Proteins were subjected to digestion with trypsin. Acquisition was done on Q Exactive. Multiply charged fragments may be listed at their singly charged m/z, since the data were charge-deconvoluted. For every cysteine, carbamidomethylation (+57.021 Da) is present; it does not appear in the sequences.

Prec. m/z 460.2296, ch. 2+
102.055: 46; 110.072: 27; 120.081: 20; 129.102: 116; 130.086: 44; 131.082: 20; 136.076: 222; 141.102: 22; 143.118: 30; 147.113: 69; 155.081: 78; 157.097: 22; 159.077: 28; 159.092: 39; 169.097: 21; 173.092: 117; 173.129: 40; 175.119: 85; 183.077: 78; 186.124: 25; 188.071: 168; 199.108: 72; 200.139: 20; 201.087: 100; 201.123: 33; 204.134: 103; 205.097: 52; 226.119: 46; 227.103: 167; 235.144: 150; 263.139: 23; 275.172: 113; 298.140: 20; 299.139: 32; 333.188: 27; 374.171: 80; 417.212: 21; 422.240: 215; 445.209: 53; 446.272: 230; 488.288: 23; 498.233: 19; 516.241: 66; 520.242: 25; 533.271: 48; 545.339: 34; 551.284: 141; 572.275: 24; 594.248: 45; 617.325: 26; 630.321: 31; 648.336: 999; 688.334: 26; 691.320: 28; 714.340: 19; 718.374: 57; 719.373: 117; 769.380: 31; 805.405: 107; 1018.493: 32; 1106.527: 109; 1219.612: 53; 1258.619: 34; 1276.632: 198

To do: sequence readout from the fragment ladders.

Precursor: m/z 460.2296; charge: 2+; neutral mass: 918.445 Da.

From a start of water plus a proton (19.018), the y ions read from the C-terminal end:
y1 147.113: +128.095 = K
y2 204.134: +57.021 = G
y3 275.172: +71.038 = A
y4 422.240: +147.068 = F
y5 551.284: +129.044 = E
y6 648.336: +97.052 = P
y7 719.373: +71.037 = A
Last y -> MH+ (whole peptide): 200.08 = perhaps A + E (order unknown)

Together the steps give [200.08 Da]APEFAGK, with each open stretch written as its mass.

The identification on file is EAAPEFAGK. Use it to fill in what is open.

200.08 = EA (calculated 200.080)
Peptide mass: 918.445 Da (calculated).

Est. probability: 99%
Peak assignments: 648.336 [y6]; 422.240 [y4]; 227.103 [internal PE]; 551.284 [y5]; 173.092 [a2]; 719.373 [y7]; 129.102 [y1-H2O]; 275.172 [y3]; 204.134 [y2]; 201.087 [b2]; 374.171 [internal PEF]; 183.077 [b2-H2O]; 199.108 [internal PE-CO]; 147.113 [y1]; 445.209 [internal APEF]; 533.271 [y5-H2O]; 102.055 [a1]; 130.086 [y1-NH3]; 630.321 [y6-H2O]; 186.124 [y2-H2O]; 141.102 [internal AP-CO]; 169.097 [internal AP]; 298.140 [internal APE]; 120.081 [immonium F]